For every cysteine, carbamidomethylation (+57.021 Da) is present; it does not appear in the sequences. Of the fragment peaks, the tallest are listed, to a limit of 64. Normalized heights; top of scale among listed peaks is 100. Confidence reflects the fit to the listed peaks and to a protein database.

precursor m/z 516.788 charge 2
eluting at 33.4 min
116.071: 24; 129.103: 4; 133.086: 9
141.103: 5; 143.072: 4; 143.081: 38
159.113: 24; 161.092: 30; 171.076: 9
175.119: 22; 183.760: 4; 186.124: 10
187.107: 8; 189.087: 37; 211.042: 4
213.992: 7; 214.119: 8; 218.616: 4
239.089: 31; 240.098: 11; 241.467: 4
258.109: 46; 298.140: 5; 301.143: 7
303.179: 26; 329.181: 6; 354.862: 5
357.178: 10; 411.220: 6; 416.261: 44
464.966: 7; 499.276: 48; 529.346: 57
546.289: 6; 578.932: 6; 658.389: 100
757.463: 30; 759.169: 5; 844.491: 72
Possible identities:
1. STSVQ[Deamidated]LLQR (prob. 0.99)
Modifications: deamidation on Q5; Formula: C43H77N13O16; Explained intensity: 66%; Protein match: ATP-binding cassette sub-family B member 5 (ABCB5, Q2M3G0); Measured neutral mass: 1031.561 Da; Stretches of unproven order: S1-T2
Assignments: 159.113 is SV-28 internal, 161.092 is a2, 171.076 is b2-18, 175.119 is y1, 187.107 is SV internal, 189.087 is b2, 258.109 is b3-18, 303.179 is y2, 357.178 is b4-18, 416.261 is y3, 529.346 is y4, 658.389 is y5, 757.463 is y6, 844.491 is y7

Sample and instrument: The sample analysed here came from Homo sapiens. Digestion was done with trypsin. Fragmentation = HCD.